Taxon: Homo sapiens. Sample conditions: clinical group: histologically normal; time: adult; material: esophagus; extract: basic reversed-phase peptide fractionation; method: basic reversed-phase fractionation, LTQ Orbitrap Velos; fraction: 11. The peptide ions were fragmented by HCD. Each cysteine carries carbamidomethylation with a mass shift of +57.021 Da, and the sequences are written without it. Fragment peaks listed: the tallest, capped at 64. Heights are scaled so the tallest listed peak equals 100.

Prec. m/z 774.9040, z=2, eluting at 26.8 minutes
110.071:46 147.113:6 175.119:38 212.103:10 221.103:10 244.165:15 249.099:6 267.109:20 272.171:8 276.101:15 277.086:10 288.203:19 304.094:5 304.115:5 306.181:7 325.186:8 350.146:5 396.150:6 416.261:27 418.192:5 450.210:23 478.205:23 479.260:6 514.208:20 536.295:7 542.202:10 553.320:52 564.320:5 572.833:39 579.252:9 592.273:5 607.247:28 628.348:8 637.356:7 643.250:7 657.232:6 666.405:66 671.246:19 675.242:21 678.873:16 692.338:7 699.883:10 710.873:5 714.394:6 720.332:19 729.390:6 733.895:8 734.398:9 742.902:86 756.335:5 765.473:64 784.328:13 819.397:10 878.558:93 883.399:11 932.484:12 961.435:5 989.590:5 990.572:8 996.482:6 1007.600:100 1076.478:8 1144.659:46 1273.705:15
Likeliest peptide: GAM(ox)EHELVLHQLR
Match confidence: almost certain, 99%
PTMs: oxidation on M3
Chemical formula: C66H109N21O20S
Calculated monoisotopic mass: 1547.7878 Da
Precursor mass error: +3.6 ppm
Matched intensity: 84%
Bond coverage: 11 of 12
Residues the ladder does not order: G1-A2
Ions assigned:
110.071: imm H
175.119: y1
212.103: b3-CH4SO
249.099: int. EH-H2O
267.109: int. EH
276.101: b3
277.086: int. M(ox)E
288.203: y2
396.150: int. EHE
416.261: y3
478.205: b5-CH4SO
479.260: int. HELV
514.208: a5
536.295: y4-NH3
542.202: b5
553.320: y4
564.320: y9-NH3++
572.833: y9++
607.247: b6-CH4SO
628.348: y10-H2O++
637.356: y10++
643.250: a6
666.405: y5
671.246: b6
678.873: y11-CH4SO++
710.873: y11++
720.332: b7-CH4SO
742.902: precursor-CH4SO++
756.335: a7
765.473: y6
784.328: b7
819.397: b8-CH4SO
878.558: y7
883.399: b8
932.484: b9-CH4SO
989.590: y8-H2O
990.572: y8-NH3
996.482: b9
1007.600: y8
1144.659: y9
1273.705: y10